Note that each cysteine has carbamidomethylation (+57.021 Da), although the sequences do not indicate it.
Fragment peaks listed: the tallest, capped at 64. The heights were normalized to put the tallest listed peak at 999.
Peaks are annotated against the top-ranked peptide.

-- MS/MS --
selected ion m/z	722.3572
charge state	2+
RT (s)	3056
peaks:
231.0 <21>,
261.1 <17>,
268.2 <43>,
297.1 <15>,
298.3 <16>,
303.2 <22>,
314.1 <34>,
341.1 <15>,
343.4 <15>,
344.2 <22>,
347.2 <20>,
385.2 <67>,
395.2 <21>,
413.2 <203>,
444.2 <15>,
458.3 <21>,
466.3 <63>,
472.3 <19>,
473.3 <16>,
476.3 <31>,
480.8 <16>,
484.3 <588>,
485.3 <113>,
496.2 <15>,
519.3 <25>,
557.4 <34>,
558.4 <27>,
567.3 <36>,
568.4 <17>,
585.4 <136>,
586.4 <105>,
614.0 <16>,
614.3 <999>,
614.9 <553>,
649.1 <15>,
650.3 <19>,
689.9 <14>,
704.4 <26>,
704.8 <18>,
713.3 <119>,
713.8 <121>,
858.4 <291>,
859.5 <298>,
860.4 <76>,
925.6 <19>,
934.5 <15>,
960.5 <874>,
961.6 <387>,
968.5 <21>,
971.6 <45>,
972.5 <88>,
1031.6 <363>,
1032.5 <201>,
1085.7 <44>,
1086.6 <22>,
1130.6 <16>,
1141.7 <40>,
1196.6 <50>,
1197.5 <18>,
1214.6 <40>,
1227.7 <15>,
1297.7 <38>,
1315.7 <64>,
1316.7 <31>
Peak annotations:
m/z 314.1: b3
m/z 385.2: a4
m/z 395.2: b4-H2O
m/z 413.2: b4
m/z 458.3: y4-H2O
m/z 466.3: b5-H2O
m/z 476.3: y4
m/z 484.3: b5
m/z 485.3: b5 isotope
m/z 557.4: y5-H2O
m/z 614.3: y11++
m/z 713.3: parent-H2O++
m/z 960.5: y8
m/z 961.6: y8 isotope
m/z 968.5: b9
m/z 1031.6: y9
m/z 1032.5: y9 isotope
m/z 1196.6: b11
m/z 1197.5: b11 isotope
m/z 1297.7: b12
Putative peptide: TDPVAPQCVEVTK - 99%
Modifications: only the fixed ones; Elemental formula: C61H102N16O22S; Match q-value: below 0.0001; Protein match: Uncharacterized protein (AB1Y20_002485, A0AB34JAR8); Protein positions: 430-442; Taxon: Prymnesium parvum; Precursor neutral mass: 1442.700 Da; Order not shown by the fragments: T1-D2, P6-V9, E10-V11

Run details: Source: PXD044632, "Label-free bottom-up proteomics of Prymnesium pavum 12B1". Source species: Prymnesium parvum. Sample details: strain: 12B1; material: lyophilized cell pellet; extract: tryptic peptides (urea/SDS lysate). Proteins were cut into peptides with trypsin. For these measurements the instrument was Orbitrap Fusion and fragmentation was done by CID. Fragments were measured at unit resolution, so match them within 0.5 m/z.